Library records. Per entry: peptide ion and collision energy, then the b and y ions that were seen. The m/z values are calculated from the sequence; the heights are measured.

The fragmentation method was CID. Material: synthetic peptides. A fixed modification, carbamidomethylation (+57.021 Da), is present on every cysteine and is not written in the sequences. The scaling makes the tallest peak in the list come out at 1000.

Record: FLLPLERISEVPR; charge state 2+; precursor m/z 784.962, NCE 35
x=261.160 rel_int=106 id=b2
x=272.172 rel_int=106 id=y2
x=350.703 rel_int=3 id=y6++
x=371.240 rel_int=572 id=y3
x=374.244 rel_int=19 id=b3
x=428.754 rel_int=207 id=y7++
x=435.266 rel_int=10 id=b7++
x=471.297 rel_int=20 id=b4
x=493.275 rel_int=36 id=y8++
x=500.283 rel_int=34 id=y4
x=535.324 rel_int=4 id=b9++
x=584.381 rel_int=18 id=b5
x=587.315 rel_int=151 id=y5
x=598.343 rel_int=201 id=y10++
x=649.379 rel_int=269 id=b11++
x=654.885 rel_int=118 id=y11++
x=700.399 rel_int=215 id=y6
x=711.427 rel_int=77 id=y12++
x=713.423 rel_int=46 id=b6
x=856.500 rel_int=71 id=y7
x=869.524 rel_int=87 id=b7
x=982.608 rel_int=35 id=b8
x=985.543 rel_int=10 id=y8
x=1069.641 rel_int=51 id=b9
x=1098.627 rel_int=13 id=y9
x=1195.679 rel_int=87 id=y10
x=1198.683 rel_int=1000 id=b10
x=1297.751 rel_int=276 id=b11
x=1308.763 rel_int=10 id=y11
x=1394.804 rel_int=65 id=b12
x=1421.848 rel_int=4 id=y12

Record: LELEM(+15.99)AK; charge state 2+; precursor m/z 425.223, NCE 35
x=147.113 rel_int=221 id=y1
x=218.150 rel_int=447 id=y2
x=243.134 rel_int=476 id=b2
x=247.618 rel_int=2 id=y4++
x=304.160 rel_int=334 id=y5++
x=356.218 rel_int=70 id=b3
x=365.185 rel_int=115 id=y3
x=368.681 rel_int=223 id=y6++
x=485.261 rel_int=167 id=b4
x=494.228 rel_int=87 id=y4
x=607.312 rel_int=1000 id=y5
x=632.296 rel_int=386 id=b5
x=703.333 rel_int=396 id=b6
x=736.355 rel_int=142 id=y6

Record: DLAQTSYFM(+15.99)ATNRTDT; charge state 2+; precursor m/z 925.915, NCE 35
x=300.155 rel_int=33 id=b3
x=336.140 rel_int=13 id=y3
x=428.214 rel_int=47 id=b4
x=463.206 rel_int=4 id=y8++
x=492.241 rel_int=104 id=y4
x=529.262 rel_int=98 id=b5
x=536.740 rel_int=7 id=y9++
x=606.284 rel_int=225 id=y5
x=616.294 rel_int=68 id=b6
x=618.272 rel_int=23 id=y10++
x=661.788 rel_int=9 id=y11++
x=707.332 rel_int=188 id=y6
x=712.312 rel_int=9 id=y12++
x=758.348 rel_int=262 id=b13++
x=776.341 rel_int=219 id=y13++
x=778.369 rel_int=248 id=y7
x=779.357 rel_int=165 id=b7
x=808.872 rel_int=313 id=b14++
x=811.859 rel_int=241 id=y14++
x=866.386 rel_int=1000 id=b15++
x=926.425 rel_int=2 id=b8
x=1072.473 rel_int=357 id=y9
x=1073.461 rel_int=309 id=b9
x=1144.498 rel_int=123 id=b10
x=1235.536 rel_int=207 id=y10
x=1245.546 rel_int=138 id=b11
x=1322.568 rel_int=277 id=y11
x=1359.589 rel_int=76 id=b12
x=1423.616 rel_int=207 id=y12
x=1515.690 rel_int=125 id=b13
x=1551.674 rel_int=19 id=y13
x=1616.737 rel_int=20 id=b14

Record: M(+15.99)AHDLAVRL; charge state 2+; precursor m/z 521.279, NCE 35
x=219.080 rel_int=25 id=b2
x=236.086 rel_int=13 id=b4++
x=286.200 rel_int=2 id=y5++
x=288.203 rel_int=80 id=y2
x=328.147 rel_int=32 id=b6++
x=356.139 rel_int=85 id=b3
x=387.271 rel_int=88 id=y3
x=412.243 rel_int=1000 id=y7++
x=447.761 rel_int=89 id=y8++
x=455.732 rel_int=464 id=b8++
x=458.309 rel_int=199 id=y4
x=471.166 rel_int=82 id=b4
x=571.393 rel_int=161 id=y5
x=584.250 rel_int=83 id=b5
x=655.287 rel_int=91 id=b6
x=686.420 rel_int=278 id=y6
x=754.355 rel_int=69 id=b7
x=823.478 rel_int=124 id=y7
x=894.516 rel_int=25 id=y8
x=910.456 rel_int=4 id=b8

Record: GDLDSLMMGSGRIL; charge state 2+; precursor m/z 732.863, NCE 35
x=245.186 rel_int=63 id=y2
x=286.140 rel_int=11 id=b3
x=367.205 rel_int=2 id=y7++
x=401.167 rel_int=83 id=b4
x=401.287 rel_int=83 id=y3
x=458.309 rel_int=150 id=y4
x=488.199 rel_int=34 id=b5
x=489.267 rel_int=64 id=y9++
x=545.341 rel_int=162 id=y5
x=590.297 rel_int=5 id=y11++
x=601.283 rel_int=276 id=b6
x=602.362 rel_int=672 id=y6
x=610.774 rel_int=1000 id=b12++
x=646.839 rel_int=23 id=y12++
x=667.316 rel_int=798 id=b13++
x=704.352 rel_int=64 id=y13++
x=732.323 rel_int=1 id=b7
x=733.403 rel_int=2 id=y7
x=863.364 rel_int=265 id=b8
x=864.443 rel_int=410 id=y8
x=920.385 rel_int=80 id=b9
x=977.527 rel_int=57 id=y9
x=1007.417 rel_int=90 id=b10
x=1064.439 rel_int=86 id=b11
x=1064.559 rel_int=86 id=y10
x=1179.586 rel_int=28 id=y11
x=1220.540 rel_int=318 id=b12
x=1292.670 rel_int=1 id=y12
x=1333.624 rel_int=15 id=b13
x=1407.697 rel_int=1 id=y13

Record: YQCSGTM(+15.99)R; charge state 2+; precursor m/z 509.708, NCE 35
x=175.119 rel_int=138 id=y1
x=284.131 rel_int=6 id=y5++
x=292.129 rel_int=458 id=b2
x=322.154 rel_int=21 id=y2
x=364.147 rel_int=12 id=y6++
x=423.202 rel_int=58 id=y3
x=428.176 rel_int=118 id=y7++
x=452.160 rel_int=169 id=b3
x=480.223 rel_int=148 id=y4
x=539.192 rel_int=11 id=b4
x=567.255 rel_int=199 id=y5
x=697.261 rel_int=9 id=b6
x=727.286 rel_int=1000 id=y6
x=844.296 rel_int=36 id=b7
x=855.345 rel_int=8 id=y7

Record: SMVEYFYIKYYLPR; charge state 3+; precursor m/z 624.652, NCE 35
x=175.119 rel_int=1 id=y1
x=219.080 rel_int=38 id=b2
x=272.172 rel_int=9 id=y2
x=318.148 rel_int=23 id=b3
x=356.195 rel_int=2 id=y5++
x=385.256 rel_int=12 id=y3
x=420.242 rel_int=14 id=y6++
x=447.191 rel_int=13 id=b4
x=476.784 rel_int=12 id=y7++
x=548.319 rel_int=19 id=y4
x=558.316 rel_int=38 id=y8++
x=581.286 rel_int=24 id=b9++
x=610.254 rel_int=17 id=b5
x=631.850 rel_int=10 id=y9++
x=662.818 rel_int=7 id=b10++
x=711.382 rel_int=32 id=y5
x=713.382 rel_int=131 id=y10++
x=744.349 rel_int=7 id=b11++
x=757.323 rel_int=10 id=b6
x=777.903 rel_int=305 id=y11++
x=800.891 rel_int=3 id=b12++
x=827.437 rel_int=1000 id=y12++
x=839.477 rel_int=50 id=y6
x=849.418 rel_int=6 id=b13++
x=892.958 rel_int=7 id=y13++
x=920.386 rel_int=4 id=b7
x=952.561 rel_int=51 id=y7
x=1033.470 rel_int=10 id=b8
x=1161.565 rel_int=3 id=b9
x=1324.628 rel_int=3 id=b10

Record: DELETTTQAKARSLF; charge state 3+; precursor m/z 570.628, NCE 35
x=166.086 rel_int=6 id=y1
x=245.077 rel_int=328 id=b2
x=279.170 rel_int=2 id=y2
x=297.174 rel_int=1 id=y5++
x=358.161 rel_int=125 id=b3
x=361.221 rel_int=7 id=y6++
x=366.202 rel_int=4 id=y3
x=396.740 rel_int=24 id=y7++
x=460.769 rel_int=37 id=y8++
x=487.203 rel_int=119 id=b4
x=511.293 rel_int=48 id=y9++
x=522.303 rel_int=13 id=y4
x=559.272 rel_int=214 id=b10++
x=561.817 rel_int=130 id=y10++
x=588.251 rel_int=23 id=b5
x=593.341 rel_int=13 id=y5
x=594.791 rel_int=23 id=b11++
x=612.341 rel_int=468 id=y11++
x=672.841 rel_int=15 id=b12++
x=676.862 rel_int=700 id=y12++
x=689.299 rel_int=14 id=b6
x=716.357 rel_int=16 id=b13++
x=721.436 rel_int=3 id=y6
x=733.404 rel_int=1000 id=y13++
x=772.899 rel_int=50 id=b14++
x=790.346 rel_int=9 id=b7
x=792.473 rel_int=6 id=y7
x=797.925 rel_int=3 id=y14++
x=918.405 rel_int=4 id=b8
x=920.531 rel_int=3 id=y8
x=989.442 rel_int=2 id=b9
x=1021.579 rel_int=1 id=y9
x=1117.537 rel_int=1 id=b10
x=1122.627 rel_int=1 id=y10
x=1188.574 rel_int=1 id=b11
x=1223.674 rel_int=1 id=y11